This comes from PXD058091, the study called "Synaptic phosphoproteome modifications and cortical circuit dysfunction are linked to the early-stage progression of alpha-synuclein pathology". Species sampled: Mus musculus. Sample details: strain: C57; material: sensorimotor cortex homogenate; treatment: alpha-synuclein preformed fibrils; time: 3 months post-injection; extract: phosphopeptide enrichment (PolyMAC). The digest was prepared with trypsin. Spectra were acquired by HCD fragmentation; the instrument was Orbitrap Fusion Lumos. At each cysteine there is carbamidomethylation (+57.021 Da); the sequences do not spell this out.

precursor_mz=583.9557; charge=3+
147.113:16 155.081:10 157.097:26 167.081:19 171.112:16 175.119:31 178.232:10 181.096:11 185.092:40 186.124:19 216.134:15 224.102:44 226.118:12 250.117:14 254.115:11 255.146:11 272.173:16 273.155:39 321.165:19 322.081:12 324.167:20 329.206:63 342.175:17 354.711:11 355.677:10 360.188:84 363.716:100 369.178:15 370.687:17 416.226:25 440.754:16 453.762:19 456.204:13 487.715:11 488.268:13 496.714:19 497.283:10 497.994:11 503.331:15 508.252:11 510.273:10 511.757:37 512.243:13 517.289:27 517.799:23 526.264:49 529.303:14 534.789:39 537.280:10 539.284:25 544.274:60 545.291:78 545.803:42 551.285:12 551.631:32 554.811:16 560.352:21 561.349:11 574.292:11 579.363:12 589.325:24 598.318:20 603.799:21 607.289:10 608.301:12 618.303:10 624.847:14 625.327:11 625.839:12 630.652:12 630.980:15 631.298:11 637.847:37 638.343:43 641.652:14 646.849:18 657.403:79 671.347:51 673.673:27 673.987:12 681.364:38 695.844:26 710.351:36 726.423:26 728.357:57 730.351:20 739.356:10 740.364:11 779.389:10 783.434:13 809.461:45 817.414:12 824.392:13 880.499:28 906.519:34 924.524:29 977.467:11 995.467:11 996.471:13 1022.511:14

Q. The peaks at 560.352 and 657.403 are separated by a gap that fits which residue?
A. It works out to 97.051, which fits proline (P) (residue mass 97.053).

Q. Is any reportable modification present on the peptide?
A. Yes. Present: phosphorylation on S11.

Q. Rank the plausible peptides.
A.
1. SGKSPSPSPTS(ph)PGSLRK (prob. 99%)

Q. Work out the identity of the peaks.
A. y1 (147.113) | PG internal (155.081) | SP-CO internal (157.097) | SP-H2O internal (167.081) | SP internal (185.092) | GK internal (186.124) | KS internal (216.134) | b3-H2O (255.146) | b3 (273.155) | b7++ (321.165) | S(ph)PG internal (322.081) | y6++ (329.206) | b4-H2O (342.175) | b8-H2O++ (355.677) | b4 (360.188) | y7-H3PO4++ (363.716) | SPSP internal (369.178) | y4 (503.331) | y9++ (511.757) | b6-H2O (526.264) | b6 (544.274) | y11-H3PO4++ (554.811) | y5 (560.352) | y12-H3PO4++ (598.318) | y11++ (603.799) | y13-H3PO4++ (646.849) | y6 (657.403) | y13++ (695.844) | b8-H2O (710.351) | y7-H3PO4 (726.423) | b8 (728.357) | y14-H2O++ (730.351) | y14++ (739.356) | y7 (824.392) | y9-H3PO4 (924.524) | b11-H3PO4 (995.467) | b11-H3PO4 M+1 (996.471) | y9 (1022.511)

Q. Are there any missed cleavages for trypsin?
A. Uncut after K3 and R16; total 2.

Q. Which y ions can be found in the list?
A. y1, y4, y5, y6, y7, y9, y11, y13 and y14.

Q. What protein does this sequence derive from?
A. Serine/threonine-protein kinase DCLK1 (Dclk1, Q9JLM8), residues 327 to 343.

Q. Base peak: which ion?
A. Peak at m/z 363.716, assigned y7-H3PO4++: the last 7 residues (SPGSLRK), charge 2+ after loss of phosphoric acid.